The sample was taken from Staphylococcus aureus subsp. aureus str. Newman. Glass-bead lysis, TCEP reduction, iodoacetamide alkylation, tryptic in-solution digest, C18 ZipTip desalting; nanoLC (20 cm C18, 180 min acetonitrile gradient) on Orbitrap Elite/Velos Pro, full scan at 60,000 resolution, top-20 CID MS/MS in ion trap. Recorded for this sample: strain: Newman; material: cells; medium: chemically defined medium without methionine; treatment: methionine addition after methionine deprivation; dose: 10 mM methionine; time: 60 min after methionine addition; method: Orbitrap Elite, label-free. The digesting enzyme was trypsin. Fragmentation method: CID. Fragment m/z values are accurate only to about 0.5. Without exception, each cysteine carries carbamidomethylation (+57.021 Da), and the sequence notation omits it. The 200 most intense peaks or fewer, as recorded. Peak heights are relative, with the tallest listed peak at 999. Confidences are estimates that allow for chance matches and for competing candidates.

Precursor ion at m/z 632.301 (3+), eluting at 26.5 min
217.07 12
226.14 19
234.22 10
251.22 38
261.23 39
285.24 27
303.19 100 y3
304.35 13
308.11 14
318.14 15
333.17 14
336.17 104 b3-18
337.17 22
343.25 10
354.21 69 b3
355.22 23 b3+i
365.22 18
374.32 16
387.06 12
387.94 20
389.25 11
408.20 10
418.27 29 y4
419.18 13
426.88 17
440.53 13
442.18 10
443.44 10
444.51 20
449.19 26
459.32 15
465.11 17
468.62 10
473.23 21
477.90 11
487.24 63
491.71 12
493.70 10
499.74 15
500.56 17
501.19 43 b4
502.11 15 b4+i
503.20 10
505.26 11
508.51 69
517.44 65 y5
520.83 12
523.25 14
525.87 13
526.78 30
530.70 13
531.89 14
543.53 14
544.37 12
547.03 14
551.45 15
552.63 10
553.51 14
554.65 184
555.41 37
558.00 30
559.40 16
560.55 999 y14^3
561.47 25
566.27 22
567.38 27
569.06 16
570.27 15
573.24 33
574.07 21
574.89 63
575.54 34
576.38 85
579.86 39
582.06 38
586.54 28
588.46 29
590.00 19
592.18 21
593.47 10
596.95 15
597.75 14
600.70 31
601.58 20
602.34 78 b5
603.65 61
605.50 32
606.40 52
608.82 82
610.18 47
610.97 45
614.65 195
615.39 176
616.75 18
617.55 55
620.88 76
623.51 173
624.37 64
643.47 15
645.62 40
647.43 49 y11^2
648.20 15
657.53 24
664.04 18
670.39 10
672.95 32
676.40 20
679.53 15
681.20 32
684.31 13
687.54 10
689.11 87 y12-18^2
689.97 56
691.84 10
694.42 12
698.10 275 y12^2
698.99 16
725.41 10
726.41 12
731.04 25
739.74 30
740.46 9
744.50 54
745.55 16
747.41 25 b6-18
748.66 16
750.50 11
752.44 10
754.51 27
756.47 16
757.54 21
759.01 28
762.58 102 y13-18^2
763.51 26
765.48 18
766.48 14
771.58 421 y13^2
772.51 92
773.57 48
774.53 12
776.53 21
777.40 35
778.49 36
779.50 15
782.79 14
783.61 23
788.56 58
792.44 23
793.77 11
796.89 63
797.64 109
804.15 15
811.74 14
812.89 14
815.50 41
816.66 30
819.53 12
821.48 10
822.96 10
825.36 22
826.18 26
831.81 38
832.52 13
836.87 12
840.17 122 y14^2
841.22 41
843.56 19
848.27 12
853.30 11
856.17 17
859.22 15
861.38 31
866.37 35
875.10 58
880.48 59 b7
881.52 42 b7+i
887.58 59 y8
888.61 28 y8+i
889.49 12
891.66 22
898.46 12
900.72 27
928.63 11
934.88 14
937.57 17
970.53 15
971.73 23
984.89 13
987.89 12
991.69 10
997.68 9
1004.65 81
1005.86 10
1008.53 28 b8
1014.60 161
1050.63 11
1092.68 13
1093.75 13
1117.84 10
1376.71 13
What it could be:
#1 SEHFTYDKNQQVN(deam)GVK, 0.98
Modifications: deamidation on N13
Molecular formula: C82H123N23O29
Calculated mass: 1893.8857 Da
Explained intensity: 36%
Bond coverage: 9 of 15
Protein: Aerobic glycerol-3-phosphate dehydrogenase (glpD, Q99UH2)
Location: 194-209
Species: Staphylococcus aureus
Stretches of unproven order: S1-E2, Y6-D7, N9-Q11, G14-K16